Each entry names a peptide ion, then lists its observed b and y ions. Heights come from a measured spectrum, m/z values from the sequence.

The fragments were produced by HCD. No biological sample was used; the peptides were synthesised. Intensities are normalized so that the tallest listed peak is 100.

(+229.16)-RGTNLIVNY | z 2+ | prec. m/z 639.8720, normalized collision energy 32
[182.081, 11] [y1]
[296.124, 24] [y2]
[329.695, 11] [b4++]
[386.237, 56] [b5++]
[395.193, 3] [y3]
[442.779, 100] [b6++]
[492.314, 65] [b7++]
[549.335, 54] [b8++]
[658.383, 10] [b4]
[771.467, 44] [b5]
[884.552, 62] [b6]
[983.620, 32] [b7]
[1097.663, 6] [b8]

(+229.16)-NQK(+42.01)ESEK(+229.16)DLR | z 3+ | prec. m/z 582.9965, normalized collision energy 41
[175.119, 23] [y1]
[288.203, 100] [y2]
[321.692, 2] [b3++]
[344.213, 8] [b1]
[472.272, 7] [b2]
[488.785, 5] [y6++]
[638.359, 1] [y8++]
[642.377, 7] [b3]
[672.880, 3] [b7++]
[730.393, 48] [b8++]
[771.420, 7] [b4]
[976.562, 2] [y6]
[987.494, 3] [b6]

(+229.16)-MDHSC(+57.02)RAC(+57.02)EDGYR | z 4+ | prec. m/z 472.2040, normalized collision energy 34
[175.119, 20] [y1]
[255.619, 1] [y4++]
[307.152, 29] [b3++]
[320.140, 1] [y5++]
[338.182, 3] [y2]
[339.492, 1] [b6+++]
[350.668, 6] [b4++]
[361.211, 5] [b1]
[395.204, 40] [y3]
[416.514, 3] [b8+++]
[459.528, 5] [b9+++]
[470.859, 14] [y11+++]
[476.238, 85] [b2]
[497.871, 12] [b10+++]
[509.202, 2] [y12+++]
[510.231, 18] [y4]
[513.725, 6] [y8++]
[516.878, 5] [b11+++]
[544.252, 3] [b7++]
[571.232, 3] [b12+++]
[593.740, 29] [y9++]
[613.297, 5] [b3]
[624.268, 3] [b8++]
[637.256, 100] [y10++]
[639.273, 5] [y5]
[688.789, 2] [b9++]
[705.786, 3] [y11++]
[746.302, 2] [b10++]
[763.299, 4] [y12++]
[774.813, 9] [b11++]
[799.304, 3] [y6]
[870.341, 4] [y7]

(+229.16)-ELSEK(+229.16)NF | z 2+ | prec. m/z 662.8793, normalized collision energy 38
[359.213, 100] [b1]
[472.297, 38] [b2]
[523.318, 28] [b5++]
[559.329, 24] [b3]
[580.340, 33] [b6++]
[637.387, 35] [y3]
[688.371, 34] [b4]
[766.430, 13] [y4]
[853.462, 39] [y5]
[966.546, 46] [y6]